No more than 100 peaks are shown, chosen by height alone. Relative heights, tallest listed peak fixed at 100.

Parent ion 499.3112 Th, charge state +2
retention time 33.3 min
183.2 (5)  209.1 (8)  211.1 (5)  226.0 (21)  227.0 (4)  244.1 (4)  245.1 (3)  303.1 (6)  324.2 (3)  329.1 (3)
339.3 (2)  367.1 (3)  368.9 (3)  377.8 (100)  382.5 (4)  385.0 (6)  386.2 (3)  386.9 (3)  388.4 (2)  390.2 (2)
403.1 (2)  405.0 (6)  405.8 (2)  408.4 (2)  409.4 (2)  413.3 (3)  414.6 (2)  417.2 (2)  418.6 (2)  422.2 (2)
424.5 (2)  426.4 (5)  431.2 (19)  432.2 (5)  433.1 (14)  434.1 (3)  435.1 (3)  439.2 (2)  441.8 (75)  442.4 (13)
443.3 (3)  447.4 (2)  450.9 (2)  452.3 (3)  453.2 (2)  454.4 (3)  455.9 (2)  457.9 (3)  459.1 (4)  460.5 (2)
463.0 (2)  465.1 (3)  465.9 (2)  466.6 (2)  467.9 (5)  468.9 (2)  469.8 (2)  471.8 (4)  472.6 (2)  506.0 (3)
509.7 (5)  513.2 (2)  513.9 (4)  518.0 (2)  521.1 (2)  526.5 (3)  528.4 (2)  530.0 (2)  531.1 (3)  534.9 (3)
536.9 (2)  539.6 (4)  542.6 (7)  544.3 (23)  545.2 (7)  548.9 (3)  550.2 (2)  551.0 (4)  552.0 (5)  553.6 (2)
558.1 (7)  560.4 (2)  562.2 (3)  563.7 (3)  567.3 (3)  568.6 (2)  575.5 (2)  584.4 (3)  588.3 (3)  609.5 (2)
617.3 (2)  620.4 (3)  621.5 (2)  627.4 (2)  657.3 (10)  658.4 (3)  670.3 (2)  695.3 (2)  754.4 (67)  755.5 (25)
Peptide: DKPLLKAGR
Estimated probability: 99%
PTMs: none; Calculated mass: 996.6080 Da; Explained intensity: 57%; Backbone bonds with an ion: 6 of 8; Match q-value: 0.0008; From protein: Large ribosomal subunit protein uL2C (rpl803, P0CT72); Residues: 175-183; Taxon: Schizosaccharomyces pombe; Observed mass: 996.608 Da; Termini: one end was not made by the enzyme; Residues the ladder does not order: A7-R9
Interpreted peaks:
303.1  y3
431.2  y4
544.3  y5
657.3  y6
754.4  y7
377.8  y7^2+
441.8  y8^2+
244.1  b2
567.3  b5
695.3  b6
226.0  b2-H2O
432.2  y4 M+1
545.2  y5 M+1
658.4  y6 M+1
755.5  y7 M+1

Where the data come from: Sample organism: Schizosaccharomyces pombe OY26. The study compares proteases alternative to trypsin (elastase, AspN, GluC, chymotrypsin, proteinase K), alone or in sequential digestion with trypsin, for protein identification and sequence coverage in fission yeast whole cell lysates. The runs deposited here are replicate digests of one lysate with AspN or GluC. Sample conditions: strain: oy26; material: whole cell lysate; extract: in-gel digest with AspN. The sample was digested using Asp-N. The fragmentation method was CID, and the measurements were made on LTQ Orbitrap Elite. Low-resolution MS/MS; allow 0.5 m/z on fragment masses.